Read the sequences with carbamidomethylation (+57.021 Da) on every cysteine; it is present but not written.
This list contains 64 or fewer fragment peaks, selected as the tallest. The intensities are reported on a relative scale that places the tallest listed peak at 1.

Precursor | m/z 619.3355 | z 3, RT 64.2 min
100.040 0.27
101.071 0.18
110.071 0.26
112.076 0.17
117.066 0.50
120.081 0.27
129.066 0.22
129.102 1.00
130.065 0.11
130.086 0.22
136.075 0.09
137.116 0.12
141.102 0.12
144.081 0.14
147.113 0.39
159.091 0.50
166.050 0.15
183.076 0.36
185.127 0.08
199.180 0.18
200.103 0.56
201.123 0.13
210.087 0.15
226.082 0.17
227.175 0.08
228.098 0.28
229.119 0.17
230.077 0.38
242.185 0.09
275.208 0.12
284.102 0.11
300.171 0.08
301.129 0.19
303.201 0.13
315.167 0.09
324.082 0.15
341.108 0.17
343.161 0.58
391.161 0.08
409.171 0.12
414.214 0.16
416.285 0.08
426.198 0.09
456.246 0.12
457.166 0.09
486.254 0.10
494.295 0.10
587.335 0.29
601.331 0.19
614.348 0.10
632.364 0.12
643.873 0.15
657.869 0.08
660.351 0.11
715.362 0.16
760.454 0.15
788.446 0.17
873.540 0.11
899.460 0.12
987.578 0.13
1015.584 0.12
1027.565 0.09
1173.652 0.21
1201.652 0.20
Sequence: (fo)-AQNDLIWNIKDELKK (confidence 0.45)
Identified fragments:
| m/z | ion |
|---|---|
| 100.040 | b1 |
| 101.071 | immonium Q |
| 129.102 | y1-H2O |
| 130.086 | y1-NH3 |
| 147.113 | y1 |
| 159.091 | immonium W |
| 200.103 | a2 |
| 210.087 | b2-H2O |
| 228.098 | b2 |
| 275.208 | y2 |
| 343.161 | internal NDL |
| 414.214 | internal IWN |
| 456.246 | internal NDLI |
| 457.166 | b4 |
| 486.254 | internal IKDE |
| 494.295 | y8++ |
| 587.335 | y9++ |
| 614.348 | y5-H2O |
| 632.364 | y5 |
| 643.873 | y10++ |
| 760.454 | y6 |
| 873.540 | y7 |
| 987.578 | y8 |
| 1173.652 | y9 |

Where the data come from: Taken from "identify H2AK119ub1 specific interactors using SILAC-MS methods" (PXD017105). The sample was sourced from Homo sapiens. The sample: strain: HEK293T; material: nuclear extract pull-down; extract: mononucleosome pull-down, in-gel digest; bait: H2AK119ub1 mononucleosome and unmodified H2A mononucleosome mixed. Enzymatic digestion was performed using trypsin. Mass spectrometer Q Exactive, fragmentation HCD.